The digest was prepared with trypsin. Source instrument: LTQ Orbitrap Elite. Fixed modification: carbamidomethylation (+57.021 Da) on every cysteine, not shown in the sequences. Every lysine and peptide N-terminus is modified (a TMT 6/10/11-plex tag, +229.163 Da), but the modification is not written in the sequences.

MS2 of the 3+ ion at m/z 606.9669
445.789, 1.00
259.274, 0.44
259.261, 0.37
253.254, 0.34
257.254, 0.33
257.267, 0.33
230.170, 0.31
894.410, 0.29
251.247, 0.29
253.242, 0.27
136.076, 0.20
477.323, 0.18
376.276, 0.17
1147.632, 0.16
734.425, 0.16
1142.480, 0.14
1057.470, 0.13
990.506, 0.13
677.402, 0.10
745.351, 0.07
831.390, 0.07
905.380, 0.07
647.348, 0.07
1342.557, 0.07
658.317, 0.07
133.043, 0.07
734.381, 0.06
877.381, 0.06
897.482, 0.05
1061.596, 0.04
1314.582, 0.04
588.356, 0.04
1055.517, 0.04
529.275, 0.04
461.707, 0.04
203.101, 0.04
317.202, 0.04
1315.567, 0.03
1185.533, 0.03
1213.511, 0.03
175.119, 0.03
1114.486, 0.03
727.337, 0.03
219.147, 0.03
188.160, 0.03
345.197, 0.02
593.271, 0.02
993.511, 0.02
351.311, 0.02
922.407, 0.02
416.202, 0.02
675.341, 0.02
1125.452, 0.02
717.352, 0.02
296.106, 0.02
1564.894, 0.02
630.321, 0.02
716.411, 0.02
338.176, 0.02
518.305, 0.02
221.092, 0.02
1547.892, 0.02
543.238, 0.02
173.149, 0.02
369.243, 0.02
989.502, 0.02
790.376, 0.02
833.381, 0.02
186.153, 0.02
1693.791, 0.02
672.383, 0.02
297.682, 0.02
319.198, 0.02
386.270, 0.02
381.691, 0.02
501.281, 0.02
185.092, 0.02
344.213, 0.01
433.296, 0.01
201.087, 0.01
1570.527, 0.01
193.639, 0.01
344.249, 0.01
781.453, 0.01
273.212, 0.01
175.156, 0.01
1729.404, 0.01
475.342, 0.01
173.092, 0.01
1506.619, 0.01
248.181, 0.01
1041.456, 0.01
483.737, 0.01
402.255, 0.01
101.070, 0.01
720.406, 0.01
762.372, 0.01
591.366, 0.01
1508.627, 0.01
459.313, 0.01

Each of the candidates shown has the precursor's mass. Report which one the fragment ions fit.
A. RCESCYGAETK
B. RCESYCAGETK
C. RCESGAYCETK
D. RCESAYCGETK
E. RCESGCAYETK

Answer: A

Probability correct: 99%
Assignments:
133.04	Imm-C(cam)
136.08	Imm-Y
193.64	b(1)(2+)
230.17	intact tag
338.18	b(3)(2+)
376.28	y(1)
381.69	b(4)(2+)
386.27	b(1)
459.31	y(2)-H2O
461.71	b(5)(2+)
477.32	y(2)
518.31	a(2)
529.28	b(2)-NH3
543.24	b(6)(2+)
588.36	y(3)-H2O
647.35	a(3)
658.32	b(3)-NH3
675.34	b(3)
677.40	y(4)
716.41	y(5)-H2O
734.38	a(4)
734.43	y(5)
745.35	b(4)-NH3
762.37	b(4)
894.41	a(5)
897.48	y(6)
905.38	b(5)-NH3
922.41	b(5)
1125.45	b(7)-NH3
1142.48	b(7)
1185.53	a(8)
1213.51	b(8)
1314.58	a(9)
1342.56	b(9)